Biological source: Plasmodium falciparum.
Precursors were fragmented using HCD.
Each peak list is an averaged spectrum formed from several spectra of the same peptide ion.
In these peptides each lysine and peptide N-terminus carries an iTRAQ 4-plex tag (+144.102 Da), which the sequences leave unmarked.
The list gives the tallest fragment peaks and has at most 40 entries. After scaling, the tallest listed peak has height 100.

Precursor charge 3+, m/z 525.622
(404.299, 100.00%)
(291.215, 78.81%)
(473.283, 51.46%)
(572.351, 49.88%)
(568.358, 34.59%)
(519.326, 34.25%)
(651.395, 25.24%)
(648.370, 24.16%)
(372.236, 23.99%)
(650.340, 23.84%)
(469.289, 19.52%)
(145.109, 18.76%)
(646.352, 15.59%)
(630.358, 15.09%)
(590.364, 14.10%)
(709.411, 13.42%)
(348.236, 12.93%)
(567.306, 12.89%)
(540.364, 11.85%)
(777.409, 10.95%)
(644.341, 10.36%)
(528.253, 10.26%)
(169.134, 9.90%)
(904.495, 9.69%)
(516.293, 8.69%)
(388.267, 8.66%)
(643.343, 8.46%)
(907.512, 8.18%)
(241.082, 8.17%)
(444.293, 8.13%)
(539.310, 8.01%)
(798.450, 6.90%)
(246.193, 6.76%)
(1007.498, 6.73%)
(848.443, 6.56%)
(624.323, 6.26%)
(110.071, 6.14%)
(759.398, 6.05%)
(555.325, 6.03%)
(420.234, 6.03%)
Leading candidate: LNPVTEEEDLK - very strong
Formula: C63[13C]6H115N15[15N]2O24
Theoretical neutral mass: 1573.8443 Da
Backbone bonds with an ion: 8 of 10
Assignments: cleaved tag (145.109), y1 (291.215), b2 (372.236), y2 (404.299), b3 (469.289), y3 (519.326), a4 (540.364), b4 (568.358), y4-H2O (630.358), y4 (648.370), b5-H2O (651.395), y5-H2O (759.398), y5 (777.409), b6 (798.450), y7 (1007.498)